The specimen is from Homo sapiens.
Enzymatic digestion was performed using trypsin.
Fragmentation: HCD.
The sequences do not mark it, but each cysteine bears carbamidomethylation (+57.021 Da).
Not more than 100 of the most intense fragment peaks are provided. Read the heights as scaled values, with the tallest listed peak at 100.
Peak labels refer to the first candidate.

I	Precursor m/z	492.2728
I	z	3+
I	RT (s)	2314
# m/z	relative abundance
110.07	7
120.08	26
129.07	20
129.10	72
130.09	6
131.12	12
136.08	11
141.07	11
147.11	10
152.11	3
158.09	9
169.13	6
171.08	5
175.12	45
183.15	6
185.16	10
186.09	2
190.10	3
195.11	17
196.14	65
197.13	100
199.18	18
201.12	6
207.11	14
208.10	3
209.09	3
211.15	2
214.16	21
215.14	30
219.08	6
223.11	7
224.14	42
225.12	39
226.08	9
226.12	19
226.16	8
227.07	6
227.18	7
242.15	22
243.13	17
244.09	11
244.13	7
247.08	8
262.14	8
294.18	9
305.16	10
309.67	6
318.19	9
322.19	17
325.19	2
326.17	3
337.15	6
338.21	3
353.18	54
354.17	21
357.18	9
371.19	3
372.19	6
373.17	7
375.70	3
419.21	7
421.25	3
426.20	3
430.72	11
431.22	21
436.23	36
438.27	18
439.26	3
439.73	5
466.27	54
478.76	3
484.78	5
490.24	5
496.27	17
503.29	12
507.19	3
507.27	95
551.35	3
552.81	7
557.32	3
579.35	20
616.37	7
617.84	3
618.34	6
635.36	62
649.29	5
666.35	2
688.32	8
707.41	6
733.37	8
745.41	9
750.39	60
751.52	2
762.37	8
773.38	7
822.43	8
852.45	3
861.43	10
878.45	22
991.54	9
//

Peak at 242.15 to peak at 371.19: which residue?
Measured gap 129.04 versus residue mass 129.04: a match to glutamate (E).

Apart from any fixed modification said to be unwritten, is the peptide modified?
No reportable modification.

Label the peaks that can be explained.
- 175.12: y(1)+
- 322.19: y(2)+
- 436.23: y(3)+
- 507.27: y(4)+
- 635.36: y(5)+
- 318.19: y(5)++
- 750.39: y(6)+
- 375.70: y(6)++
- 878.45: y(7)+
- 439.73: y(7)++
- 991.54: y(8)+
- 496.27: y(8)++
- 552.81: y(9)++
- 242.15: b(2)+
- 371.19: b(3)+
- 484.78: b(8)++
- 158.09: y(1)-NH3+
- 305.16: y(2)-NH3+
- 419.21: y(3)-NH3+
- 490.24: y(4)-NH3+
- 618.34: y(5)-NH3+
- 309.67: y(5)-NH3++
- 733.37: y(6)-NH3+
- 861.43: y(7)-NH3+
- 430.72: y(7)-H2O++
- 431.22: y(7)-NH3++
- 224.14: b(2)-H2O+
- 225.12: b(2)-NH3+
- 353.18: b(3)-H2O+
- 354.17: b(3)-NH3+
- 466.27: b(4)-H2O+
- 579.35: b(5)-H2O+
- 707.41: b(6)-H2O+
- 822.43: b(7)-H2O+
- 214.16: a(2)+
- 186.09: int AN
- 199.18: int IL-CO
- 215.14: int LE-CO
- 227.18: int IL
- 243.13: int LE
- 244.09: int QD
- 244.13: int DK
- 357.18: int LQD
- 372.19: int QDK
- 120.08: immonium F

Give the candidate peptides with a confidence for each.
  QLEILQDKANFR	99%